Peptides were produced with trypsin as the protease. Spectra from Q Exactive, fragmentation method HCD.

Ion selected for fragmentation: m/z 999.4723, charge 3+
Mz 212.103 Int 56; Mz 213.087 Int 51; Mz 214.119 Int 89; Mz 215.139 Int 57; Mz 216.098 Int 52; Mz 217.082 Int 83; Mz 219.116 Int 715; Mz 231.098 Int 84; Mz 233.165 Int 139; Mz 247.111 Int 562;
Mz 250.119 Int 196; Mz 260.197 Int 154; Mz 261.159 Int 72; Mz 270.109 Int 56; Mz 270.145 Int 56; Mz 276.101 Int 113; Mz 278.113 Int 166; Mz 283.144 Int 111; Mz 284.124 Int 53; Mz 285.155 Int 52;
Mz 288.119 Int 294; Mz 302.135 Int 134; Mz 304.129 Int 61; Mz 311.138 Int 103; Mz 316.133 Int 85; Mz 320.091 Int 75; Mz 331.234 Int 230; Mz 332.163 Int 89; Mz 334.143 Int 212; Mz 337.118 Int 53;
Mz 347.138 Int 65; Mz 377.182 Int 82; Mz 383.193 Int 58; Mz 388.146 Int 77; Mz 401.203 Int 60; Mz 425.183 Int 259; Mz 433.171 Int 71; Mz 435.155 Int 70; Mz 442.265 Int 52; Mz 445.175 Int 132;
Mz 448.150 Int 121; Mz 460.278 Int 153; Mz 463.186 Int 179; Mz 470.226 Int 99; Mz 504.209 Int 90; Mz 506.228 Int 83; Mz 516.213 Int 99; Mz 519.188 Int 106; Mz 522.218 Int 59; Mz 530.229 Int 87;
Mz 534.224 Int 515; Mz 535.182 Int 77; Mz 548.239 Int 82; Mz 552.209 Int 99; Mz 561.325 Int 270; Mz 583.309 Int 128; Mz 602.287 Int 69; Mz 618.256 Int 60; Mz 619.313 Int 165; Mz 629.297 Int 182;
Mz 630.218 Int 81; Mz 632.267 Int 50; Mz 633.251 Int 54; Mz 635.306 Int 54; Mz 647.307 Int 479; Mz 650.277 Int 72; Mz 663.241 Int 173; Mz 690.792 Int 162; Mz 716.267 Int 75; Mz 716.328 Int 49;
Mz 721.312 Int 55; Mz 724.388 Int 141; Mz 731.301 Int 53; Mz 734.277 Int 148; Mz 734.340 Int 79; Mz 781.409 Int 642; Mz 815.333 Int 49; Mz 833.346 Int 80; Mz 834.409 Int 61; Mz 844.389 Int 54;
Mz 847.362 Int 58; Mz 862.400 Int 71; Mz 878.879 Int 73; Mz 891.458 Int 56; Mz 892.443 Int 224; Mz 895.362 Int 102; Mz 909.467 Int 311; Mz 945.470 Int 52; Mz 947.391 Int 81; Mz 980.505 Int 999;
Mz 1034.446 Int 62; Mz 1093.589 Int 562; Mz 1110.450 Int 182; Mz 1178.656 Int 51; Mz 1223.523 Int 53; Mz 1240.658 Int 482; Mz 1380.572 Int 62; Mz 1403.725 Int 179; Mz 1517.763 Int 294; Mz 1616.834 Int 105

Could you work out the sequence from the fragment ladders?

Taking the precursor at m/z 999.4723 with its charge of 3+, we get a neutral mass of 2995.395 Da.

Series: y; read from: C-terminus; start: water plus a proton (19.018):
y2 260.197: +241.179 = maybe K + L/I; order not shown
y3 331.234: +71.037 = A
y4 460.278: +129.044 = E
y5 561.325: +101.047 = T
y6 724.388: +163.063 = Y
y7 781.409: +57.021 = G
y8 909.467: +128.058 = Q
y9 980.505: +71.038 = A
y10 1093.589: +113.084 = L/I
y11 1240.658: +147.069 = F
y12 1403.725: +163.067 = Y
y13 1517.763: +114.038 = N
y14 1616.834: +99.071 = V
Gap between the last y ion and the whole peptide (MH+): 1379.57 = an open gap

From the N-terminus, the b series, with one proton (1.007) as its origin:
b2 247.111: +246.104 = maybe M(+15.99) + V; order not shown
b3 334.143: +87.032 = S
b4 463.186: +129.043 = E
b5 534.224: +71.038 = A
b6 647.307: +113.083 = L/I
b7 734.340: +87.033 = S
b8 862.400: +128.060 = Q
b10 1034.446: +172.046 = maybe D + G; order not shown
b? 1380.572: +346.126 = maybe C(+57.02) + W; order not shown

Result: <246.104>SEALSQ<172.046><346.126>VNYFLAQGYTEA<241.179>, incomplete where a mass is shown. Each L may be isoleucine.

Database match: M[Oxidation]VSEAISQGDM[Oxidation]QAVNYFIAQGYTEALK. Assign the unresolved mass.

246.104 = M[Oxidation]V (calculated 246.104)
172.046 = GD (calculated 172.048)
346.126 = M[Oxidation]QA (calculated 346.131)
241.179 = LK (calculated 241.179)
Total: 2995.394 Da calculated, 2995.395 Da from the precursor.

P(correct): 0.99
Peak annotations:
213.087 → int. TE-H2O
214.119 → int. VN
216.098 → int. SQ
217.082 → int. SE
219.116 → a2
231.098 → int. TE
233.165 → int. FI-CO
247.111 → b2
250.119 → int. NY-CO
260.197 → y2
261.159 → int. FI
270.109 → int. SEA-H2O
270.145 → b3-CH4SO
276.101 → int. M[Oxidation]Q
278.113 → int. NY
283.144 → int. YF-CO
284.124 → int. TEA-H2O
285.155 → int. AVN
288.119 → int. SEA
302.135 → int. TEA
311.138 → int. YF
316.133 → b3-H2O
320.091 → int. GDM[Oxidation]
331.234 → y3
334.143 → b3
347.138 → int. M[Oxidation]QA
377.182 → int. VNY
388.146 → int. SQGD
401.203 → int. SEAI
425.183 → int. NYF
442.265 → y4-H2O
445.175 → b4-H2O
448.150 → int. QGDM[Oxidation]
460.278 → y4
463.186 → b4
470.226 → b5-CH4SO
506.228 → a5
516.213 → b5-H2O
534.224 → b5
561.325 → y5
583.309 → b6-CH4SO
619.313 → a6
629.297 → b6-H2O
647.307 → b6
716.328 → b7-H2O
724.388 → y6
734.340 → b7
781.409 → y7
844.389 → b8-H2O
862.400 → b8
891.458 → y8-H2O
892.443 → y8-NH3
909.467 → y8
980.505 → y9
1034.446 → b10
1093.589 → y10
1240.658 → y11
1380.572 → b13
1403.725 → y12
1517.763 → y13
1616.834 → y14